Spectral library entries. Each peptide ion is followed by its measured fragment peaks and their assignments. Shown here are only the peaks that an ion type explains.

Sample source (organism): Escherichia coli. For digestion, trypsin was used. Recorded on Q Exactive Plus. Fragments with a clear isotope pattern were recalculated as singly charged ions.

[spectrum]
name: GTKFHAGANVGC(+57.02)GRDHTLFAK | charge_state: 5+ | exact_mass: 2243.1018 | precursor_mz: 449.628
ProductMz;Int.;Annotation
101.071;61;int. AG-CO
110.072;211;H immonium
120.081;283;F immonium
129.066;81;int. AG
129.102;614;y1-H2O
130.086;150;y1-NH3
131.081;153;a2
147.113;190;y1
159.076;110;b2
218.149;208;y2
243.108;59;int. GAN
350.183;71;b7++
365.218;352;y3
385.701;68;b8++
434.206;106;b9-NH3++
446.025;288;precursor-H2O^5
446.225;464;precursor-NH3^5
446.425;314;precursor-NH3^5 M+1
446.626;113;precursor-NH3^5 M+2
543.303;338;a5
571.299;374;b5
579.350;70;y5
614.338;90;a6
642.334;93;b6
680.844;86;y12++
729.349;51;y13-NH3++
884.435;765;b9
983.501;89;b10
1204.587;281;y10
1243.596;308;y11-H2O
1261.608;999;y11
1474.712;112;y13
1528.705;84;b15
1637.767;478;a16
1665.764;313;b16
1748.800;192;b17-H2O
1766.819;160;b17
1861.884;53;b18-H2O
1940.924;79;y18-NH3
2069.021;122;y19-NH3
Conf.: 99%